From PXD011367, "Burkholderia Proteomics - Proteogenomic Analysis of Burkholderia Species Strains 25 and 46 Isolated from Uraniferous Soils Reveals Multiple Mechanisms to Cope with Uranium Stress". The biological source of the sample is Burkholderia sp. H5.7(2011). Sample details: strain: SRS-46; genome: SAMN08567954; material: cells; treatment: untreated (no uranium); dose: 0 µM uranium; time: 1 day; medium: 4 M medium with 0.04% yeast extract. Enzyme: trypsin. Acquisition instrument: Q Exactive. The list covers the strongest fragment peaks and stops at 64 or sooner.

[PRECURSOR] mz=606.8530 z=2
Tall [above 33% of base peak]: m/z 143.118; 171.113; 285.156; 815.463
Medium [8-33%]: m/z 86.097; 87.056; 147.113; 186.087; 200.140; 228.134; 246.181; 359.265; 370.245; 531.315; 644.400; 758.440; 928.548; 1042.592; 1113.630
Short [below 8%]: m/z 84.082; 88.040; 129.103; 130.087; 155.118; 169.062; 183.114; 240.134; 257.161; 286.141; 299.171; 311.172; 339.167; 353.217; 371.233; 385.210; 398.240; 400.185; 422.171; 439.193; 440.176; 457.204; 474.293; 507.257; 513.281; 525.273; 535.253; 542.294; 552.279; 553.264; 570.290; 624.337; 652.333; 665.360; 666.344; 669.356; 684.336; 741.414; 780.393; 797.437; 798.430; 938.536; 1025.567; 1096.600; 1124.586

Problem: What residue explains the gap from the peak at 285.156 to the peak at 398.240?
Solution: Spacing 113.084 -> leucine or isoleucine (L/I), residue mass 113.084.

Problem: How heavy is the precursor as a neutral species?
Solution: 1211.691 Da, calculated as (m/z − 1.00728) × 2.

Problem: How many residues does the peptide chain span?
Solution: Its length is 12 residues.

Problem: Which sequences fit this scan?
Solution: VANLGNLGDIVK (confident)

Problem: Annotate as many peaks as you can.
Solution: y1 147.113, y2 246.181, y3 359.265, y4 474.293, y5 531.315, y6 644.400, y7 758.440, y8 815.463, y9 928.548, y10 1042.592, y11 1113.630, b2 171.113, b3 285.156, b4 398.240, y1-H2O 129.103, y1-NH3 130.087, y7-NH3 741.414, y8-NH3 798.430, y10-NH3 1025.567, y10-NH3^2 513.281, y11-NH3 1096.600, b6-NH3 552.279, b7-NH3 665.360, a2 143.118, a3 257.161, a4 370.245, internal-AN 186.087, internal-NL-CO 200.140, internal-NL 228.134, internal-LGD 286.141, internal-ANL 299.171, internal-GDIV 385.210, internal-NLGD 400.185, immonium K-NH3 84.082, immonium L/I 86.097, immonium N 87.056, immonium D 88.040